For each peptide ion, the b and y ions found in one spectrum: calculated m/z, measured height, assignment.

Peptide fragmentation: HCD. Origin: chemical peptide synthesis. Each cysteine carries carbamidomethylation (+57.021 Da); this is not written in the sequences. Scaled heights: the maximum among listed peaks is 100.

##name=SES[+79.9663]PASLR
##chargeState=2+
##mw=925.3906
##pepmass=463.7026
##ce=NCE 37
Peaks
- [175.119]=25 <y1>
- [217.082]=20 <b2>
- [272.166]=40 <y5^2+>
- [288.203]=10 <y2>
- [375.235]=57 <y3>
- [384.080]=3 <b3>
- [446.272]=69 <y4>
- [543.325]=100 <y5>
- [710.323]=2 <y6>

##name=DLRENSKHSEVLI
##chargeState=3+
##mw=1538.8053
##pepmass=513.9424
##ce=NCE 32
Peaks
- [132.102]=39 <y1>
- [229.118]=2 <b2>
- [245.186]=17 <y2>
- [385.219]=2 <b3>
- [422.220]=3 <b7^2+>
- [490.749]=3 <b8^2+>
- [534.265]=6 <b9^2+>
- [598.786]=43 <b10^2+>
- [628.305]=3 <b5>
- [648.321]=100 <b11^2+>
- [704.863]=35 <b12^2+>
- [715.337]=3 <b6>

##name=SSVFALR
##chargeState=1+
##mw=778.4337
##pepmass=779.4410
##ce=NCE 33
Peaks
- [175.119]=100 <y1>
- [274.140]=24 <b3>
- [288.203]=11 <y2>
- [359.240]=12 <y3>
- [421.208]=29 <b4>
- [492.245]=40 <b5>

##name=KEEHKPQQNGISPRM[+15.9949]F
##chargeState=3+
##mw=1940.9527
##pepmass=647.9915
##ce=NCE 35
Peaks
- [166.086]=11 <y1>
- [258.145]=11 <b2>
- [283.641]=5 <y4^2+>
- [313.122]=5 <y2>
- [326.674]=3 <b5^2+>
- [327.157]=5 <y5^2+>
- [375.201]=5 <b6^2+>
- [387.187]=14 <b3>
- [439.230]=15 <b7^2+>
- [469.223]=5 <y3>
- [503.259]=28 <b8^2+>
- [524.246]=88 <b4>
- [533.261]=3 <y9^2+>
- [560.281]=20 <b9^2+>
- [566.276]=40 <y4>
- [588.791]=26 <b10^2+>
- [597.290]=5 <y10^2+>
- [645.333]=11 <b11^2+>
- [645.817]=25 <y11^2+>
- [652.341]=55 <b5>
- [653.308]=100 <y5>
- [688.849]=6 <b12^2+>
- [709.864]=28 <y12^2+>
- [766.392]=20 <y6>
- [778.394]=18 <y13^2+>
- [823.413]=45 <y7>
- [842.915]=15 <y14^2+>
- [877.453]=9 <b7>
- [907.436]=17 <y15^2+>
- [937.456]=29 <y8>
- [1005.511]=5 <b8>
- [1065.515]=15 <y9>
- [1176.576]=3 <b10>
- [1290.626]=25 <y11>

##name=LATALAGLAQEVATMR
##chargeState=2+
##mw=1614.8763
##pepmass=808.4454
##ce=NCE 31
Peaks
- [175.119]=6 <y1>
- [185.128]=9 <b2>
- [286.176]=15 <b3>
- [306.159]=4 <y2>
- [357.213]=17 <b4>
- [407.207]=7 <y3>
- [470.297]=5 <b5>
- [478.244]=9 <y4>
- [577.313]=9 <y5>
- [598.356]=9 <b7>
- [706.355]=7 <y6>
- [834.414]=25 <y7>
- [905.451]=54 <y8>
- [1018.535]=17 <y9>
- [1075.556]=100 <y10>
- [1146.594]=82 <y11>
- [1259.678]=26 <y12>
- [1330.715]=9 <y13>
- [1431.762]=5 <y14>

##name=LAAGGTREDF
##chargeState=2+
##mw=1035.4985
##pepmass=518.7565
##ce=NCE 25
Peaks
- [166.086]=7 <y1>
- [185.128]=99 <b2>
- [256.166]=18 <b3>
- [281.113]=3 <y2>
- [313.187]=4 <b4>
- [362.667]=1 <y6^2+>
- [391.177]=2 <y7^2+>
- [426.696]=32 <y8^2+>
- [436.217]=4 <b9^2+>
- [462.215]=7 <y9^2+>
- [566.257]=2 <y4>
- [667.305]=4 <y5>
- [724.326]=13 <y6>
- [756.400]=1 <b8>
- [781.348]=43 <y7>
- [852.385]=100 <y8>
- [871.427]=3 <b9>
- [923.422]=24 <y9>

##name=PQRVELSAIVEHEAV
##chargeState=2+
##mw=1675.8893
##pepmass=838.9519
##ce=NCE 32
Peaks
- [226.119]=2 <b2>
- [382.220]=5 <b3>
- [441.246]=14 <b8^2+>
- [455.225]=25 <y4>
- [497.788]=18 <b9^2+>
- [547.322]=9 <b10^2+>
- [584.267]=7 <y5>
- [610.331]=5 <b5>
- [611.843]=14 <b11^2+>
- [680.373]=56 <b12^2+>
- [683.336]=6 <y6>
- [723.415]=6 <b6>
- [744.894]=100 <b13^2+>
- [780.412]=50 <b14^2+>
- [881.484]=21 <b8>
- [994.568]=35 <b9>
- [1093.636]=32 <b10>
- [1222.679]=87 <b11>
- [1359.738]=3 <b12>

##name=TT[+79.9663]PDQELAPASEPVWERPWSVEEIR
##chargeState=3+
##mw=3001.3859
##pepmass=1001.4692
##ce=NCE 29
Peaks
- [175.119]=2 <y1>
- [283.069]=2 <b2>
- [288.203]=5 <y2>
- [417.246]=1 <y3>
- [495.149]=2 <b4>
- [586.315]=2 <y9^2+>
- [743.875]=1 <y11^2+>
- [752.250]=1 <b6>
- [841.936]=9 <y13^2+>
- [949.973]=4 <y15^2+>
- [985.492]=3 <y16^2+>
- [1015.521]=1 <y8>
- [1034.018]=100 <y17^2+>
- [1069.537]=42 <y18^2+>
- [1126.079]=21 <y19^2+>
- [1190.600]=13 <y20^2+>
- [1254.630]=5 <y21^2+>
- [1312.143]=2 <y22^2+>
- [1360.669]=2 <y23^2+>

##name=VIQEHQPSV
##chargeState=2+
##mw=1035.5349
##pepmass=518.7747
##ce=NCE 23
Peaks
- [118.086]=5 <y1>
- [205.118]=4 <y2>
- [213.160]=65 <b2>
- [302.171]=26 <y3>
- [341.218]=13 <b3>
- [368.193]=6 <b6^2+>
- [412.698]=34 <y7^2+>
- [416.719]=5 <b7^2+>
- [430.230]=5 <y4>
- [460.235]=41 <b8^2+>
- [469.241]=22 <y8^2+>
- [470.261]=3 <b4>
- [567.289]=9 <y5>
- [607.320]=4 <b5>
- [696.331]=21 <y6>
- [735.378]=32 <b6>
- [824.390]=100 <y7>
- [919.463]=7 <b8>
- [937.474]=11 <y8>

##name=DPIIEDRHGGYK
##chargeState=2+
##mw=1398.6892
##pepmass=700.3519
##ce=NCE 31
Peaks
- [147.113]=3 <y1>
- [213.087]=17 <b2>
- [310.176]=3 <y2>
- [326.171]=22 <b3>
- [367.198]=3 <y3>
- [424.219]=6 <y4>
- [439.255]=5 <b4>
- [537.770]=11 <y9^2+>
- [545.767]=3 <b10^2+>
- [561.278]=5 <y5>
- [568.298]=3 <b5>
- [594.312]=8 <y10^2+>
- [627.299]=5 <b11^2+>
- [642.838]=100 <y11^2+>
- [683.325]=3 <b6>
- [717.379]=12 <y6>
- [832.406]=12 <y7>
- [839.426]=3 <b7>
- [961.449]=29 <y8>
- [976.485]=3 <b8>
- [1074.533]=35 <y9>
- [1090.528]=3 <b10>
- [1187.617]=11 <y10>

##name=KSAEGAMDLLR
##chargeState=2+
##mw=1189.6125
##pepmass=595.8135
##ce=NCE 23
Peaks
- [175.119]=15 <y1>
- [216.134]=18 <b2>
- [287.171]=6 <b3>
- [288.203]=1 <y2>
- [401.287]=47 <y3>
- [416.214]=19 <b4>
- [516.314]=6 <y4>
- [531.766]=6 <y10^2+>
- [544.273]=7 <b6>
- [647.354]=13 <y5>
- [718.392]=10 <y6>
- [775.413]=51 <y7>
- [790.340]=32 <b8>
- [904.456]=19 <y8>
- [975.493]=44 <y9>
- [1016.508]=10 <b10>
- [1062.525]=100 <y10>

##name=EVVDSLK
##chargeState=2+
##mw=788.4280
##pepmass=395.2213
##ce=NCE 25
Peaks
- [147.113]=12 <y1>
- [229.118]=6 <b2>
- [260.197]=7 <y2>
- [281.166]=34 <y5^2+>
- [330.700]=2 <y6^2+>
- [347.229]=29 <y3>
- [462.256]=100 <y4>
- [561.324]=96 <y5>
- [660.393]=3 <y6>